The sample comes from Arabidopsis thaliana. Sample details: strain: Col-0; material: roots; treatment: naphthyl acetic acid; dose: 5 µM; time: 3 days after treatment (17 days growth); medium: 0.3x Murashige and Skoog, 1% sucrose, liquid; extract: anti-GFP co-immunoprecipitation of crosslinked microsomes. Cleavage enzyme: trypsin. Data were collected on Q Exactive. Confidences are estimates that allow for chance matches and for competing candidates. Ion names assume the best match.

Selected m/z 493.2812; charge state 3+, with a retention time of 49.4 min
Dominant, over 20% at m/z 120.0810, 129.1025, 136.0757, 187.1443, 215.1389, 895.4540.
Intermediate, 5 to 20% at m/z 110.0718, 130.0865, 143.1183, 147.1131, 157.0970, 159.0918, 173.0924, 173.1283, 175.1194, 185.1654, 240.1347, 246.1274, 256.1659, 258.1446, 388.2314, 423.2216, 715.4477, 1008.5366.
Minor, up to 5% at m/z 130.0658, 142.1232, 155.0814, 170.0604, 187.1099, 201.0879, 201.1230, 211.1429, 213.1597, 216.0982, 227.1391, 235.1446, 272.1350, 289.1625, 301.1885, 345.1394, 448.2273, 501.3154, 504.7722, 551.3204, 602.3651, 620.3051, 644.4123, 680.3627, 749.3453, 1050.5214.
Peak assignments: 147.11 is y1 | 423.22 is y3 | 551.32 is y4 | 680.36 is y5 | 895.45 is y7 | 448.23 is y7²⁺ | 1008.54 is y8 | 504.77 is y8²⁺ | 215.14 is b2 | 129.10 is y1-H2O | 130.09 is y1-NH3 | 258.14 is y2-H2O | 130.07 is y2-NH3²⁺ | 187.14 is a2 | 157.10 is VG internal | 173.13 is IS-CO internal | 185.17 is LV-CO internal | 201.12 is IS internal | 213.16 is LV internal | 216.10 is SQ internal | 256.17 is VGV internal | 345.14 is SQE internal | 120.08 is Imm-F
Peptide: TLVGVISQEKFEK
Certainty: very strong
Mods: none
Chemical formula: C67H112N16O21
Monoisotopic mass: 1476.8188 Da
Precursor error: +2.0 ppm
Matched intensity: 68%
Backbone bonds with an ion: 7 of 12
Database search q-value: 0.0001
Order taken from the database: T1-L2, V3-V5, S7-Q8, F11-E12
Likely co-fragmented peptide: AEVKFEGDTLVNR (3+, m/z 493.26): 175.12 is y1 | 201.09 is b2 | 289.16 is y2 | 388.23 is y3 | 501.32 is y4 | 602.37 is y5 | 1050.52 is y9